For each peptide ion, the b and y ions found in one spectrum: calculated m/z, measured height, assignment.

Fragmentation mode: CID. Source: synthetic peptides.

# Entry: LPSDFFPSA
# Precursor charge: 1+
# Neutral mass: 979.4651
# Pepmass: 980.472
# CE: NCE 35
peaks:
Mz 413.203 Int 90 <b4>
Mz 421.208 Int 70 <y4>
Mz 560.271 Int 130 <b5>
Mz 707.340 Int 999 <b6>
Mz 804.393 Int 40 <b7>
Mz 867.388 Int 30 <y8>
Mz 891.425 Int 70 <b8>

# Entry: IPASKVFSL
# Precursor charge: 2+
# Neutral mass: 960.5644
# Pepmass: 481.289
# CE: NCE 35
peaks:
Mz 211.144 Int 30 <b2>
Mz 219.134 Int 20 <y2>
Mz 415.742 Int 60 <b8++>
Mz 424.747 Int 999 <y8++>
Mz 680.398 Int 40 <y6>
Mz 743.445 Int 20 <b7>
Mz 751.435 Int 120 <y7>
Mz 848.488 Int 60 <y8>

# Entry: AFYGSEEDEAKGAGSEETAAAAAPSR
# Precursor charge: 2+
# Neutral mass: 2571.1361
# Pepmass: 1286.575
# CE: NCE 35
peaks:
Mz 359.204 Int 10 <y3>
Mz 430.241 Int 70 <y4>
Mz 501.278 Int 70 <y5>
Mz 572.315 Int 90 <y6>
Mz 643.352 Int 70 <y7>
Mz 644.810 Int 30 <y14++>
Mz 655.272 Int 20 <b6>
Mz 714.389 Int 70 <y8>
Mz 737.368 Int 10 <y16++>
Mz 784.315 Int 30 <b7>
Mz 815.437 Int 140 <y9>
Mz 837.408 Int 30 <y18++>
Mz 894.922 Int 10 <y19++>
Mz 899.342 Int 70 <b8>
Mz 944.480 Int 120 <y10>
Mz 959.443 Int 40 <y20++>
Mz 1023.964 Int 20 <y21++>
Mz 1028.384 Int 50 <b9>
Mz 1067.480 Int 40 <y22++>
Mz 1073.522 Int 70 <y11>
Mz 1095.991 Int 110 <y23++>
Mz 1099.422 Int 90 <b10>
Mz 1160.554 Int 100 <y12>
Mz 1177.523 Int 180 <y24++>
Mz 1199.520 Int 20 <b25++>
Mz 1217.576 Int 430 <y13>
Mz 1227.516 Int 50 <b11>
Mz 1251.057 Int 20 <y25++>
Mz 1345.634 Int 999 <y15>
Mz 1355.575 Int 130 <b13>
Mz 1412.596 Int 20 <b14>
Mz 1473.729 Int 290 <y16>
Mz 1499.629 Int 10 <b15>
Mz 1544.766 Int 250 <y17>
Mz 1628.671 Int 30 <b16>
Mz 1673.809 Int 210 <y18>
Mz 1757.714 Int 40 <b17>
Mz 1788.836 Int 80 <y19>
Mz 1858.761 Int 20 <b18>
Mz 1917.878 Int 30 <y20>
Mz 1929.798 Int 20 <b19>

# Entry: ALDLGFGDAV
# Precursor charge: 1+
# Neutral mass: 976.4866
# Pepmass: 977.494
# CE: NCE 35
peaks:
Mz 413.239 Int 20 <b4>
Mz 508.240 Int 60 <y5>
Mz 565.262 Int 190 <y6>
Mz 617.329 Int 220 <b6>
Mz 674.351 Int 80 <b7>
Mz 678.346 Int 210 <y7>
Mz 789.378 Int 569 <b8>
Mz 793.373 Int 180 <y8>
Mz 860.415 Int 999 <b9>
Mz 906.457 Int 130 <y9>

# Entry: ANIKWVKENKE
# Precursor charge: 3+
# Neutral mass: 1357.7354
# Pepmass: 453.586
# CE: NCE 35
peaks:
Mz 148.060 Int 230 <y1>
Mz 186.087 Int 150 <b2>
Mz 195.603 Int 20 <y3++>
Mz 214.137 Int 10 <b4++>
Mz 260.124 Int 20 <y4++>
Mz 276.155 Int 70 <y2>
Mz 299.171 Int 50 <b3>
Mz 307.176 Int 40 <b5++>
Mz 324.172 Int 90 <y5++>
Mz 373.706 Int 90 <y6++>
Mz 390.198 Int 110 <y3>
Mz 420.758 Int 120 <b7++>
Mz 427.266 Int 330 <b4>
Mz 466.745 Int 120 <y7++>
Mz 485.279 Int 130 <b8++>
Mz 519.241 Int 240 <y4>
Mz 530.793 Int 390 <y8++>
Mz 542.301 Int 150 <b9++>
Mz 587.335 Int 659 <y9++>
Mz 606.348 Int 999 <b10++>
Mz 613.346 Int 90 <b5>
Mz 644.356 Int 170 <y10++>
Mz 647.336 Int 100 <y5>
Mz 712.414 Int 100 <b6>
Mz 746.404 Int 10 <y6>
Mz 932.484 Int 50 <y7>

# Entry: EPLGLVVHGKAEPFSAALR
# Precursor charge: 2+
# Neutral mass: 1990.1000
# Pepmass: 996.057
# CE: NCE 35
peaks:
Mz 451.758 Int 36 <b9++>
Mz 510.292 Int 36 <b5>
Mz 609.361 Int 107 <b6>
Mz 642.346 Int 107 <y12++>
Mz 691.881 Int 143 <y13++>
Mz 708.429 Int 107 <b7>
Mz 737.906 Int 36 <b14++>
Mz 741.415 Int 107 <y14++>
Mz 761.430 Int 392 <y7>
Mz 781.422 Int 36 <b15++>
Mz 797.957 Int 71 <y15++>
Mz 816.941 Int 36 <b16++>
Mz 826.468 Int 285 <y16++>
Mz 845.488 Int 214 <b8>
Mz 852.459 Int 71 <b17++>
Mz 883.010 Int 250 <y17++>
Mz 890.473 Int 178 <y8>
Mz 902.509 Int 107 <b9>
Mz 909.001 Int 71 <b18++>
Mz 931.536 Int 999 <y18++>
Mz 961.510 Int 357 <y9>
Mz 1030.604 Int 107 <b10>
Mz 1089.605 Int 178 <y10>
Mz 1101.641 Int 71 <b11>
Mz 1146.627 Int 749 <y11>
Mz 1230.684 Int 178 <b12>
Mz 1283.686 Int 749 <y12>
Mz 1382.754 Int 392 <y13>
Mz 1481.822 Int 71 <y14>
Mz 1816.996 Int 36 <b18>

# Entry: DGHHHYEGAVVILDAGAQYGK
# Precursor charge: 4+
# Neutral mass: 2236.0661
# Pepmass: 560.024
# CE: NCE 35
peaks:
Mz 204.134 Int 30 <y2>
Mz 312.161 Int 10 <y6++>
Mz 347.680 Int 70 <y7++>
Mz 367.198 Int 90 <y3>
Mz 368.493 Int 30 <b10+++>
Mz 405.193 Int 100 <y8++>
Mz 439.211 Int 100 <b12+++>
Mz 461.735 Int 150 <y9++>
Mz 467.184 Int 10 <b8++>
Mz 476.905 Int 490 <b13+++>
Mz 495.256 Int 110 <y4>
Mz 502.702 Int 20 <b9++>
Mz 515.248 Int 490 <b14+++>
Mz 518.277 Int 30 <y10++>
Mz 538.927 Int 639 <b15+++>
Mz 552.236 Int 100 <b10++>
Mz 566.293 Int 90 <y5>
Mz 581.613 Int 140 <b17+++>
Mz 597.641 Int 40 <y17+++>
Mz 601.771 Int 290 <b11++>
Mz 623.315 Int 569 <y6>
Mz 624.299 Int 260 <b18+++>
Mz 658.313 Int 999 <b12++>
Mz 678.654 Int 200 <b19+++>
Mz 689.013 Int 20 <y19+++>
Mz 694.352 Int 120 <y7>
Mz 697.661 Int 100 <b20+++>
Mz 708.020 Int 20 <y20+++>
Mz 714.855 Int 160 <b13++>
Mz 747.296 Int 20 <b6>
Mz 772.368 Int 549 <b14++>
Mz 809.379 Int 240 <y8>
Mz 827.428 Int 60 <y16++>
Mz 836.397 Int 60 <b16++>
Mz 922.463 Int 30 <y9>
Mz 935.945 Int 40 <b18++>